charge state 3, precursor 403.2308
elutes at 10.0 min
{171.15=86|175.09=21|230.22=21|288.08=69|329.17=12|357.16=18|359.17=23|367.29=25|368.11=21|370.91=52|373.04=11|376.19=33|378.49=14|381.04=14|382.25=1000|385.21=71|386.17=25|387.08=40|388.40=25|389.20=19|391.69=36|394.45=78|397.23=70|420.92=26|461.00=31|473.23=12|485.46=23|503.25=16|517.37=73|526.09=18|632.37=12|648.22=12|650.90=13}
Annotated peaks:
y1 +R	175.09
y2 +L	288.08
y3 +A	359.17
y4 +N	473.23
b7++	517.37
y3-H2O++	171.15
Possible identities:
* [TMT6plex]-RTM[Oxidation]TNALR (confidence 99%)
Chemical formula: C46[13C]4H91N16[15N]O15S | Calculated monoisotopic mass: 1206.6706 Da | Mass error: -0.0 ppm | Intensity explained: 14% | Protein: 26S proteasome non-ATPase regulatory subunit 3 (PSMD3, O43242) | Species: Homo sapiens | Neutral mass: 1206.671 Da

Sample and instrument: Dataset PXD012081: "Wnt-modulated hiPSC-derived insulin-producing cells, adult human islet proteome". Derived from Homo sapiens. Enzyme used for proteolysis: trypsin. Run on Orbitrap Fusion, fragmented with CID. MS2 resolution: low (0.5 m/z tolerance).